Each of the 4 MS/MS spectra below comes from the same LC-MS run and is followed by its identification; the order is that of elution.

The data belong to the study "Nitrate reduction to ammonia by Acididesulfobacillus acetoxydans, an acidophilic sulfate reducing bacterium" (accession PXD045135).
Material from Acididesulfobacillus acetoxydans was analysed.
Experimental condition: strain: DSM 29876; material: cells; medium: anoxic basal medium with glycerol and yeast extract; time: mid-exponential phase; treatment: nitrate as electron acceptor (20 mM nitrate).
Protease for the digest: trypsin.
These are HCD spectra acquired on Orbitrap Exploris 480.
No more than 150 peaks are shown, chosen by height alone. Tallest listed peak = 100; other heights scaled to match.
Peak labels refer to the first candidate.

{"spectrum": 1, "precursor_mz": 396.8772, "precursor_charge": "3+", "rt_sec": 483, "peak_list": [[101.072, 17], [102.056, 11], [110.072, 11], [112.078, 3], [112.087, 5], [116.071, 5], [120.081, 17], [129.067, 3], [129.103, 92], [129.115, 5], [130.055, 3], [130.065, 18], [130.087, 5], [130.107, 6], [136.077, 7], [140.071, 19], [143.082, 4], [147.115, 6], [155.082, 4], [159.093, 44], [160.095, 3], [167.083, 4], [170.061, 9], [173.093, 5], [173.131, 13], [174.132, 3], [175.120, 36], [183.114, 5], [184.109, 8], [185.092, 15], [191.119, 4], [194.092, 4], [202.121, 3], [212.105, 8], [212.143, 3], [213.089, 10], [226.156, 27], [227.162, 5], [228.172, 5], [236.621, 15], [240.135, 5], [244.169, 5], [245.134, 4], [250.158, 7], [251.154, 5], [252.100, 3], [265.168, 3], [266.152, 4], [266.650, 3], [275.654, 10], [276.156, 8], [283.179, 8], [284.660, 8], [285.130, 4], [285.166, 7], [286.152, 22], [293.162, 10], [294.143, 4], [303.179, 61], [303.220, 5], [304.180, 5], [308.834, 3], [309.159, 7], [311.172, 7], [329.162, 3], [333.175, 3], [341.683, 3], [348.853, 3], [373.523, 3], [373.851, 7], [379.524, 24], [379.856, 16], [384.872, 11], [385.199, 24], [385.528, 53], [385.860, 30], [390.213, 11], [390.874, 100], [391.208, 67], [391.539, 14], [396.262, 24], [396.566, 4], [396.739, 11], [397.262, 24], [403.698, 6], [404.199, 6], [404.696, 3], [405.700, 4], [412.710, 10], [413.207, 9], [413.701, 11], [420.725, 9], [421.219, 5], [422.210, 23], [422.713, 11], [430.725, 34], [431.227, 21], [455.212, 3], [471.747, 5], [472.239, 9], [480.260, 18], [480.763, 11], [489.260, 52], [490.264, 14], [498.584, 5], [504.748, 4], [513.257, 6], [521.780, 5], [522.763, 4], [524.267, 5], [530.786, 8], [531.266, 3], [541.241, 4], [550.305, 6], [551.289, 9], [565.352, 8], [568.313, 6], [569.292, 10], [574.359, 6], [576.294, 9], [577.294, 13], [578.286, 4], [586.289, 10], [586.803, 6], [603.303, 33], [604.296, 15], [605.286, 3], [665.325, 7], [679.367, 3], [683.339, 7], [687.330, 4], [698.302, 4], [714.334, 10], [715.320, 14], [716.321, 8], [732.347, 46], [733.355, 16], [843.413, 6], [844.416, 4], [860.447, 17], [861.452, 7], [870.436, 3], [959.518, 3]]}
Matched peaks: 175.120 is y1+, 303.179 is y2+, 489.260 is y3+, 245.134 is y3++, 603.303 is y4+, 732.347 is y5+, 860.447 is y6+, 430.725 is y6++, 959.518 is y7+, 480.260 is y7++, 530.786 is y8++, 285.166 is y2-H2O+, 286.152 is y2-NH3+, 236.621 is y3-NH3++, 714.334 is y5-H2O+, 715.320 is y5-NH3+, 843.413 is y6-NH3+, 422.210 is y6-NH3++, 471.747 is y7-NH3++, 521.780 is y8-H2O++, 212.105 is b2-H2O+, 213.089 is b2-NH3+, 311.172 is b3-H2O+, 568.313 is b5-H2O+, 569.292 is b5-NH3+, 284.660 is b5-H2O++, 683.339 is b6-NH3+, 341.683 is b6-H2O++, 101.072 is a1+, 202.121 is a2+, 390.874 is parent-H2O+++, 228.172 is int(VK), 102.056 is immonium E, 112.087 is immonium R-NH3, 129.115 is immonium R, 159.093 is immonium W, 160.095 is immonium W 13C, 304.180 is y2+ 13C, 391.208 is parent-H2O+++ 13C, 391.539 is parent-H2O+++ 13C2, 422.713 is y6-NH3++ 13C, 431.227 is y6++ 13C, 480.763 is y7++ 13C, 490.264 is y3+ 13C, 716.321 is y5-NH3+ 13C, 733.355 is y5+ 13C, 844.416 is y6-NH3+ 13C, 861.452 is y6+ 13C
Best candidate: QTVKENWQR [99%]

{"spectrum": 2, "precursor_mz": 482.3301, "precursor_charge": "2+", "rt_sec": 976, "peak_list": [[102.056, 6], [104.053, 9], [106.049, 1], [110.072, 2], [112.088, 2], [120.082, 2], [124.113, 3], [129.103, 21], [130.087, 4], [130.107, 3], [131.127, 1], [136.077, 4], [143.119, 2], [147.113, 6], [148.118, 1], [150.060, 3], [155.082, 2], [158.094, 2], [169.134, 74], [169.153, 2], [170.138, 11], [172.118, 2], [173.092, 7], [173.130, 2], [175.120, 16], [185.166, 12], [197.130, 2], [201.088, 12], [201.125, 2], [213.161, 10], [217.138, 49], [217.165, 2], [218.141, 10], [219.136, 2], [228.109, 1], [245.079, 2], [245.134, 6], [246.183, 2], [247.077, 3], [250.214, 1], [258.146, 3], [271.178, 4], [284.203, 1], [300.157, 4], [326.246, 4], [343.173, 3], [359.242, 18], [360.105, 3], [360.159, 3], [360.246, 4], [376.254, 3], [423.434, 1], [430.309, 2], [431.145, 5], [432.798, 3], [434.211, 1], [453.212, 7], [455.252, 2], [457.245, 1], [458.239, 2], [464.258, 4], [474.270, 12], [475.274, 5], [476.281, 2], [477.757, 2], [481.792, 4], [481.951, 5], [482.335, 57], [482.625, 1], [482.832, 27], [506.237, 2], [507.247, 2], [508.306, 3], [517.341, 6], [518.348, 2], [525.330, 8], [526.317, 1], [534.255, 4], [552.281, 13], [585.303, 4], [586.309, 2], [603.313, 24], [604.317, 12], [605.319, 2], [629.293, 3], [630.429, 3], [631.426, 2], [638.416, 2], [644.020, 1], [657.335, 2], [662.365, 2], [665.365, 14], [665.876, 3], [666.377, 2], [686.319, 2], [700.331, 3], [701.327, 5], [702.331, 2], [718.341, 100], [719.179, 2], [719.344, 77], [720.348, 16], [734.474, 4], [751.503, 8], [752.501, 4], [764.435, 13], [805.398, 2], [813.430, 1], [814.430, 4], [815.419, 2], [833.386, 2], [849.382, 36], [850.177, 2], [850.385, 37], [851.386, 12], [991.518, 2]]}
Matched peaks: 175.120 is y1+, 525.330 is y4+, 638.416 is y5+, 751.503 is y6+, 376.254 is y6++, 432.798 is y7++, 213.161 is b2+, 326.246 is b3+, 158.094 is y1-NH3+, 508.306 is y4-NH3+, 734.474 is y6-NH3+, 185.166 is a2+, 482.335 is parent++, 112.088 is immonium R-NH3, 482.832 is parent++ 13C, 752.501 is y6+ 13C
Best candidate: VILLPRPR [90%]
Likely co-fragmented peptide: LMDEDALR (2+), giving 245.134 is b2+, 359.242 is y3+, 360.159 is b3+, 474.270 is y4+, 603.313 is y5+, 718.341 is y6+, 849.382 is y7+

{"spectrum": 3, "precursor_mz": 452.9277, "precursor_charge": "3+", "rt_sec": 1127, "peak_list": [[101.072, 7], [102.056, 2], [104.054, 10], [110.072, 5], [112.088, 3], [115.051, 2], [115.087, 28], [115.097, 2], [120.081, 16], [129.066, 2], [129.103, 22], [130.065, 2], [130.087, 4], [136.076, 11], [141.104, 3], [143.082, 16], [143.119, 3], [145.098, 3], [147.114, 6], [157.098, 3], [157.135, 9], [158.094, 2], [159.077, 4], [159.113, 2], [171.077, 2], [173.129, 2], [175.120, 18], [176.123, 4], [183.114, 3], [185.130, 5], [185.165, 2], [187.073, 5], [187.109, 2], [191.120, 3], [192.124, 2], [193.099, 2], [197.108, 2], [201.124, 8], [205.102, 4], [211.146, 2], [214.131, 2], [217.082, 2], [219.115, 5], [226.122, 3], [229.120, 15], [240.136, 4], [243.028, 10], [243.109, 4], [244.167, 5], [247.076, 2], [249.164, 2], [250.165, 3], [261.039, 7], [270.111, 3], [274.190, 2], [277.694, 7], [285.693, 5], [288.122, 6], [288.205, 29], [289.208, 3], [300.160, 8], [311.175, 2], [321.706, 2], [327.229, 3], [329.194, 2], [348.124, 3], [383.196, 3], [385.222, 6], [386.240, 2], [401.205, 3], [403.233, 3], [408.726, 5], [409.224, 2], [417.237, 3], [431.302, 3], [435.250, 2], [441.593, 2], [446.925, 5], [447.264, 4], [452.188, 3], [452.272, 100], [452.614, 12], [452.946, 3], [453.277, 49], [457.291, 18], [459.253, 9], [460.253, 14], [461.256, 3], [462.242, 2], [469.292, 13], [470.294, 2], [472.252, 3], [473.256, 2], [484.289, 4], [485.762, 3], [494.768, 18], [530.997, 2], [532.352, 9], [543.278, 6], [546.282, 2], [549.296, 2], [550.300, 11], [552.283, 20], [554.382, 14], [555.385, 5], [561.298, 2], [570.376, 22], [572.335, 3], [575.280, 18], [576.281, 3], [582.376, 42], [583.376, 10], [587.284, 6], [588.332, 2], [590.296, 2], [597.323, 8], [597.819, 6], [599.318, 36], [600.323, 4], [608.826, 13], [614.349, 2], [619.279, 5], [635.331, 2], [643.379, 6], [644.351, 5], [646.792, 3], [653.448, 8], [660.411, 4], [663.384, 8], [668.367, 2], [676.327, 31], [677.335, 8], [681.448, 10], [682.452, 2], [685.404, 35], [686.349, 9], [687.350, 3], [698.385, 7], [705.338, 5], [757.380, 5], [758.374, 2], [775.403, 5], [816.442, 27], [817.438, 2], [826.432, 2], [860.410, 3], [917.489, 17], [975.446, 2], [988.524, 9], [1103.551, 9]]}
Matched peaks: 175.120 is y1+, 288.205 is y2+, 403.233 is y3+, 460.253 is y4+, 575.280 is y5+, 676.327 is y6+, 775.403 is y7+, 572.335 is y11++, 214.131 is b2+, 469.292 is b5+, 582.376 is b6+, 681.448 is b7+, 158.094 is y1-NH3+, 385.222 is y3-H2O+, 757.380 is y7-H2O+, 758.374 is y7-NH3+, 197.108 is b2-NH3+, 554.382 is a6+, 653.448 is a7+, 446.925 is parent-H2O+++, 112.088 is immonium R-NH3, 176.123 is y1+ 13C, 289.208 is y2+ 13C, 447.264 is parent-H2O+++ 13C, 461.256 is y4+ 13C, 470.294 is b5+ 13C, 555.385 is a6+ 13C, 576.281 is y5+ 13C, 583.376 is b6+ 13C, 677.335 is y6+ 13C, 682.452 is b7+ 13C
Best candidate: GRVVGLVTDGDLR [98%]
Likely co-fragmented peptide: AALDATMDLGRPK (3+), giving 143.082 is b2+, 147.114 is y1+, 244.167 is y2+, 457.291 is y4+, 543.278 is b6+, 570.376 is y5+, 685.404 is y6+, 816.442 is y7+, 917.489 is y8+, 988.524 is y9+, 1103.551 is y10+

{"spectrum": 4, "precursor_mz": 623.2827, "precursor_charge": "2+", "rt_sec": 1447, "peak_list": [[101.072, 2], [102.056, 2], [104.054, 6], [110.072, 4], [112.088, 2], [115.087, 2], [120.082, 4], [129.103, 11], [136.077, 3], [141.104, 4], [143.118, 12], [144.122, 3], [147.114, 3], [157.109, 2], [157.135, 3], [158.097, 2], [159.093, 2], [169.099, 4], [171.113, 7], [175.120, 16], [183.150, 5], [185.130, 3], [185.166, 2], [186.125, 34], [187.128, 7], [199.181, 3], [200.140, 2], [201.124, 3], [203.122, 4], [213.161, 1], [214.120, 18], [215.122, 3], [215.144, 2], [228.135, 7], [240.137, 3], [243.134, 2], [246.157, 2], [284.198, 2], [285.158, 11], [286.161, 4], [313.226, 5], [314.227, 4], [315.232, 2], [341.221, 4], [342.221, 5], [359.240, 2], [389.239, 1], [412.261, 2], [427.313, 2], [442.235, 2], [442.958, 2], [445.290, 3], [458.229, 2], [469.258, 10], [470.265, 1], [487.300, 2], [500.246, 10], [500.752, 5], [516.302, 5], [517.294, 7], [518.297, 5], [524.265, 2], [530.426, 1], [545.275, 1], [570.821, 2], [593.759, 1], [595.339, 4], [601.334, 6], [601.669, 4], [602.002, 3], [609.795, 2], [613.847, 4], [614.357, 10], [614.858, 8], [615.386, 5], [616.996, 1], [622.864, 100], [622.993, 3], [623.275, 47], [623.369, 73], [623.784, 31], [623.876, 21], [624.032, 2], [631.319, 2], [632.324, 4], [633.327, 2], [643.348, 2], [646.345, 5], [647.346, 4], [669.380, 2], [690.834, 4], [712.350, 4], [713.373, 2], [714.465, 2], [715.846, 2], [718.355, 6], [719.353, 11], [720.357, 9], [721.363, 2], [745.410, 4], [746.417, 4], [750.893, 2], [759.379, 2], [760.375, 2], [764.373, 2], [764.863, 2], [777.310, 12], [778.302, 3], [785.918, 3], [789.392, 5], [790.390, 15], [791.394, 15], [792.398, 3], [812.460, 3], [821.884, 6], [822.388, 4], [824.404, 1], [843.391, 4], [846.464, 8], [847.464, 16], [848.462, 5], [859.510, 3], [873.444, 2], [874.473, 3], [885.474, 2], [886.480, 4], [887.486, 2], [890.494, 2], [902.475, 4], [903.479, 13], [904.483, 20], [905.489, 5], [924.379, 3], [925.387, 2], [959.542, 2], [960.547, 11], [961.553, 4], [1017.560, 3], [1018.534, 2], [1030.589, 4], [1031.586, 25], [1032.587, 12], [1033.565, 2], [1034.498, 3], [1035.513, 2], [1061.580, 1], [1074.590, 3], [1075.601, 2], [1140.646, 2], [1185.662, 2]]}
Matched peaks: 175.120 is y1+, 469.258 is y3+, 712.350 is y6+, 843.391 is y7+, 500.246 is y8++, 777.310 is b7+, 924.379 is b8+, 157.109 is y1-H2O+, 158.097 is y1-NH3+, 104.054 is immonium M, 112.088 is immonium R-NH3, 120.082 is immonium F, 470.265 is y3+ 13C, 500.752 is y8++ 13C, 925.387 is b8+ 13C
Best candidate: MDRMGADFFR [90%]
Likely co-fragmented peptide: NVAITVEQLEK (2+), giving 147.114 is y1+, 214.120 is b2+, 285.158 is b3+, 646.345 is y5+, 846.464 is y7+, 1030.589 is y9+